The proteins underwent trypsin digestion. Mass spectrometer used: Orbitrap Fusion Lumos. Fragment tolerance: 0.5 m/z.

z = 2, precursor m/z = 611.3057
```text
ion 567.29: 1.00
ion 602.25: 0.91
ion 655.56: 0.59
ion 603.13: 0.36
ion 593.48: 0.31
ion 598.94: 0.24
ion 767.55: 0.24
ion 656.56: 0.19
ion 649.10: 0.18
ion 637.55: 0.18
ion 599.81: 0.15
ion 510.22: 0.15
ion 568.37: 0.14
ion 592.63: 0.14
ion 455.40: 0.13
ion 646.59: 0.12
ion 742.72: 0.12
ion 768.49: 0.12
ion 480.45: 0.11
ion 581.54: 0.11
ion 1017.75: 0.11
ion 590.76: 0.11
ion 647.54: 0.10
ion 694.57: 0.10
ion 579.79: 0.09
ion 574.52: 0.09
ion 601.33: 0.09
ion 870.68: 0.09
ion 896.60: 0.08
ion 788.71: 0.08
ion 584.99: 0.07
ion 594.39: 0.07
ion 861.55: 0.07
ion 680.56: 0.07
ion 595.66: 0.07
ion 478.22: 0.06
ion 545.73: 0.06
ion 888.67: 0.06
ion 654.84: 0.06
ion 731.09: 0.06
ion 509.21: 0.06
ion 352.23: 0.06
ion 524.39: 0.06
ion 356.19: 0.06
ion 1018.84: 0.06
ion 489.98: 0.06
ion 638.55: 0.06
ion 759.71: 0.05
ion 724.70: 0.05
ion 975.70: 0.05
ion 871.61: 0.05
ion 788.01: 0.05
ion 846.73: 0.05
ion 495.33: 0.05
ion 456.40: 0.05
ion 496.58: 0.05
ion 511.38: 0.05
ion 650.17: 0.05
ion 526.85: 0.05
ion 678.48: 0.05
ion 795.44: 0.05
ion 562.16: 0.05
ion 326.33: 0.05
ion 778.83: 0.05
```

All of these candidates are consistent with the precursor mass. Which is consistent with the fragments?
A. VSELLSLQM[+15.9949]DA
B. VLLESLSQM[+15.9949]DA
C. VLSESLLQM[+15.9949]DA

Candidate B: VLLESLSQM[+15.9949]DA.

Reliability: 99%
Peak labels:
b3	326.33
y3	352.23
b4	455.40
b4 isotope	456.40
y4	480.45
b5-H2O	524.39
y5	567.29
y5 isotope	568.37
p-H2O 2+	602.25
b6-H2O	637.55
b6-H2O isotope	638.55
b6	655.56
b6 isotope	656.56
y6	680.56
b7-H2O	724.70
b7	742.72
y7	767.55
y7 isotope	768.49
b8	870.68
b8 isotope	871.61
y8	896.60
b9	1017.75
b9 isotope	1018.84